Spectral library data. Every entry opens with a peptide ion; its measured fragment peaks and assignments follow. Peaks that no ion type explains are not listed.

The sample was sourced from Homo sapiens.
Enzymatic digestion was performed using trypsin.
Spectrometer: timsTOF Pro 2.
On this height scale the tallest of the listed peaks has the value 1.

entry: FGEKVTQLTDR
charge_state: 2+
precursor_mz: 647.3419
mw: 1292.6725
masses: [1293.672,1146.606,1119.557,1071.574,960.552,903.492,886.463,832.449,733.381,715.374,662.354,632.333,561.302,543.288,504.276,462.239,457.273,391.193,334.138]
heights: [1.000,0.085,0.011,0.019,0.054,0.019,0.013,0.231,0.311,0.025,0.021,0.038,0.040,0.017,0.015,0.026,0.011,0.018,0.010]
ion: ["precursor","y10","b10","y9-H2O","y8","b8","b8-NH3","y7","y6","y6-H2O","b6","y5","b5","b5-H2O","y4","b4","int. KVTQ","y3","b3"]
Conf.: 0.99